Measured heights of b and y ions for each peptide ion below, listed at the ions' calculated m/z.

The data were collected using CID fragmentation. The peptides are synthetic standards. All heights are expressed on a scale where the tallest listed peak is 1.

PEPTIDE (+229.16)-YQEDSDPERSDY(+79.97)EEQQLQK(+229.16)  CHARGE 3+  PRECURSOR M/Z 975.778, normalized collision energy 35
376.276 0.14 y1
393.234 0.05 b1
504.334 0.13 y2
521.292 0.05 b2
617.418 0.13 y3
650.335 0.09 b3
675.312 0.09 b9++
718.828 0.02 b10++
745.477 0.09 y4
765.362 0.70 b4
776.342 0.31 b11++
852.394 0.06 b5
866.909 0.23 y11++
873.536 0.14 y5
897.857 0.05 b12++
931.430 0.86 y12++
962.378 0.07 b13++
967.421 1.00 b6
979.957 0.18 y13++
1002.578 0.09 y6
1026.899 0.11 b14++
1037.470 0.03 y14++
1064.473 0.02 b7
1080.986 0.46 y15++
1090.928 0.07 b15++
1131.621 0.05 y7
1138.500 0.06 y16++
1154.958 0.17 b16++
1193.516 0.10 b8
1203.021 0.05 y17++
1211.500 0.12 b17++
1267.050 0.03 y18++
1275.529 0.14 b18++
1349.617 0.02 b9
1374.650 0.21 y8
1489.677 0.03 y9
1551.676 0.01 b11
1576.709 0.05 y10

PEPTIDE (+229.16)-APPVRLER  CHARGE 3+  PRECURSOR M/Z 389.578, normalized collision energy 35
175.119 0.51 y1
209.126 0.02 y3++
287.177 0.05 y4++
301.207 0.78 b1
304.162 0.12 y2
336.711 0.06 y5++
375.745 0.72 b5++
385.238 0.02 y6++
398.260 0.43 b2
417.246 0.41 y3
432.287 0.10 b6++
433.764 0.52 y7++
495.313 0.04 b3
496.808 1.00 b7++
594.381 0.10 b4
769.468 0.01 y6

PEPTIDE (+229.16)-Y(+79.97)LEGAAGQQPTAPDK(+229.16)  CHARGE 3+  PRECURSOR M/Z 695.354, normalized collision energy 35
294.681 0.03 y3++
330.200 0.04 y4++
376.276 0.33 y1
380.724 0.03 y5++
429.250 0.41 y6++
473.200 0.13 b1
491.303 0.08 y2
493.279 0.12 y7++
557.309 0.07 y8++
585.819 0.07 y9++
586.284 0.10 b2
588.355 1.00 y3
621.338 0.23 y10++
656.857 0.19 y11++
659.393 0.59 y4
715.327 0.07 b3
749.889 0.04 y13++
760.440 0.07 y5
772.348 0.06 b4
806.431 0.03 y14++
843.385 0.19 b5
857.493 0.50 y6
914.422 0.18 b6
971.444 0.06 b7
985.552 0.04 y7
1099.502 0.14 b8
1113.610 0.01 y8
1170.632 0.01 y9
1227.561 0.34 b9
1241.669 0.10 y10
1496.698 0.01 b12

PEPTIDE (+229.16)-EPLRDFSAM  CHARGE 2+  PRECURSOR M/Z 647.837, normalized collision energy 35
221.095 0.02 y2
359.213 0.53 b1
363.666 0.13 y6++
420.208 0.02 y7++
420.742 0.91 b5++
455.196 0.02 y4
456.266 0.06 b2
494.277 0.08 b6++
537.793 0.27 b7++
569.350 0.17 b3
570.223 0.05 y5
573.311 0.50 b8++
725.451 0.02 b4
726.324 0.04 y6
839.408 0.02 y7
840.478 0.03 b5
936.461 1.00 y8
987.546 0.02 b6
1074.578 0.03 b7
1145.615 0.03 b8

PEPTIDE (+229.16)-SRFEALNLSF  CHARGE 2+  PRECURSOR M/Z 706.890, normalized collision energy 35
253.118 0.07 y2
317.202 0.01 b1
366.202 0.03 y3
410.729 0.11 b5++
467.271 0.22 b6++
473.303 0.05 b2
480.245 0.01 y4
524.293 1.00 b7++
580.835 0.82 b8++
593.329 0.05 y5
620.372 0.03 b3
624.351 0.88 b9++
664.366 0.01 y6
749.414 0.18 b4
820.451 0.11 b5
933.536 0.23 b6
1047.578 0.41 b7
1160.662 0.19 b8
1247.695 0.03 b9

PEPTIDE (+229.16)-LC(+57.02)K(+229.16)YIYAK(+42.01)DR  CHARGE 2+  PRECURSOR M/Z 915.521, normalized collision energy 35
343.254 0.05 b1
460.251 0.03 y3
503.285 0.04 b2
531.289 0.08 y4
568.849 0.16 b5++
650.380 0.14 b6++
664.382 0.05 y8++
685.899 0.18 b7++
694.352 0.19 y5
744.398 0.24 y9++
770.952 0.25 b8++
807.436 0.12 y6
828.465 1.00 b9++
860.543 0.13 b3
970.499 0.15 y7
1023.606 0.17 b4
1136.690 0.19 b5
1299.754 0.12 b6
1327.757 0.05 y8
1370.791 0.06 b7
1487.788 0.10 y9
1540.896 0.04 b8
1655.923 0.43 b9

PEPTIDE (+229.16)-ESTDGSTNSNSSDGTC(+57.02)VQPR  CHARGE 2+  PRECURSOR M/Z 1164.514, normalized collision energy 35
359.213 0.02 b1
400.230 0.01 y3
446.245 0.02 b2
499.299 0.01 y4
547.292 0.03 b3
659.329 0.03 y5
662.319 0.67 b4
719.341 0.03 b5
760.377 0.02 y6
806.373 0.04 b6
817.398 1.00 y7
907.421 0.03 b7
932.425 0.04 y8
1019.457 0.05 y9
1021.464 0.07 b8
1106.490 0.06 y10
1108.496 0.04 b9
1220.532 0.03 y11
1222.538 0.05 b10
1307.564 0.07 y12
1309.571 0.03 b11
1396.603 0.02 b12
1421.607 0.05 y13
1511.630 0.50 b13
1522.655 0.03 y14
1609.687 0.02 y15
1666.708 0.43 y16
1669.699 0.03 b15
1781.735 0.03 y17
1882.783 0.01 y18
1928.798 0.01 b17
1969.815 0.04 y19

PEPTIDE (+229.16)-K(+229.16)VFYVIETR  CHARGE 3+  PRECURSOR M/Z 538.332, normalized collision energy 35
175.119 0.01 y1
276.167 0.36 y2
294.218 0.03 b1++
343.752 0.05 b2++
417.286 0.06 b3++
498.818 0.11 b4++
518.293 0.03 y4
548.352 0.14 b5++
604.894 0.16 b6++
617.362 0.02 y5
669.415 1.00 b7++
719.939 0.04 b8++
780.425 0.03 y6
927.493 0.01 y7

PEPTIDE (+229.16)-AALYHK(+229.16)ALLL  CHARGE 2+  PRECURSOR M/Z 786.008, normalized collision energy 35
301.207 0.05 b1
372.244 0.09 b2
485.328 0.14 b3
571.858 0.20 b6++
607.377 0.32 b7++
635.908 0.01 y9++
648.392 0.15 b4
663.919 0.99 b8++
720.461 1.00 b9++
923.624 0.12 y6
1086.687 0.10 y7
1199.771 0.05 y8
1270.808 0.04 y9

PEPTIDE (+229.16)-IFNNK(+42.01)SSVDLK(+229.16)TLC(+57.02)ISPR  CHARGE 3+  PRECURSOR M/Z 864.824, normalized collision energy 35
272.172 0.01 y2
343.254 0.09 b1
359.204 0.04 y3
444.761 0.05 b5++
472.288 0.03 y4
488.277 0.01 b6++
490.323 0.05 b2
581.327 0.01 b8++
602.358 0.05 y8++
604.366 0.06 b3
632.318 0.08 y5
658.900 1.00 y9++
716.413 0.11 y10++
718.409 0.08 b4
745.403 0.06 y6
765.947 0.05 y11++
809.463 0.06 y12++
846.450 0.18 y7
852.979 0.05 y13++
874.011 0.09 b11++
888.514 0.09 b5
924.535 0.07 b12++
938.032 0.03 y14++
975.546 0.06 b6
981.077 0.05 b13++
995.054 0.07 y15++
1052.075 0.15 y16++
1061.093 0.12 b14++
1062.578 0.08 b7
1117.635 0.15 b15++
1125.609 0.41 y17++
1161.151 0.10 b16++
1161.646 0.16 b8
1203.708 0.05 y8
1209.677 0.16 b17++
1276.673 0.32 b9
1316.792 0.06 y9
1389.758 0.02 b10
1431.819 0.04 y10
1530.888 0.01 y11
1617.920 0.01 y12
1704.952 0.01 y13

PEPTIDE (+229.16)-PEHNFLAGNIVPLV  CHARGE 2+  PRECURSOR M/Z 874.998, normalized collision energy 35
328.223 0.16 y3
427.292 0.03 y4
456.266 0.01 b2
519.782 0.07 b7++
548.293 0.04 b8++
593.324 0.02 b3
605.314 0.45 b9++
661.856 0.93 b10++
707.367 0.02 b4
711.440 1.00 y7
759.917 0.05 b12++
816.459 0.16 b13++
854.436 0.03 b5
967.520 0.07 b6
1038.557 0.07 b7
1095.578 0.02 b8
1209.621 0.02 b9
1322.705 0.08 b10
1421.774 0.58 b11
1422.774 0.35 y13

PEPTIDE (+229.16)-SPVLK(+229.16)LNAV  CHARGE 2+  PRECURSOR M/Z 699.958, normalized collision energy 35
317.202 0.35 b1
492.336 0.38 b5++
513.323 0.10 b3
541.860 0.06 y8++
548.878 0.41 b6++
605.900 1.00 b7++
626.407 0.11 b4
641.418 0.94 b8++
773.508 0.16 y5
886.592 0.14 y6
983.665 0.03 b5
985.661 0.02 y7
1082.714 0.79 y8
1096.749 0.02 b6

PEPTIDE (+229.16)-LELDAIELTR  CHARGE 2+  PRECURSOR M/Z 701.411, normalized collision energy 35
276.167 0.05 y2
316.192 0.02 y5++
343.254 0.44 b1
389.251 0.55 y3
465.766 0.02 y8++
472.297 0.96 b2
518.293 0.11 y4
585.381 0.48 b3
631.377 0.10 y5
702.414 0.01 y6
771.445 0.74 b5
817.441 0.33 y7
884.529 0.53 b6
930.525 0.59 y8
1013.572 1.00 b7
1059.568 0.58 y9
1126.656 0.24 b8
1227.703 0.18 b9

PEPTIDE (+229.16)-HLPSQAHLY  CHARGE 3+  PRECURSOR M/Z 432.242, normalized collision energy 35
182.081 0.08 y1
184.118 0.01 b1++
240.660 0.05 b2++
289.187 0.02 b3++
295.165 0.12 y2
316.164 0.01 y5++
332.703 0.06 b4++
359.680 0.06 y6++
367.229 0.27 b1
396.732 0.06 b5++
408.206 1.00 y7++
464.748 0.12 y8++
480.313 0.48 b2
500.780 0.54 b7++
503.261 0.07 y4
557.322 0.19 b8++
631.320 0.04 y5
718.352 0.05 y6
815.405 0.10 y7
863.494 0.02 b6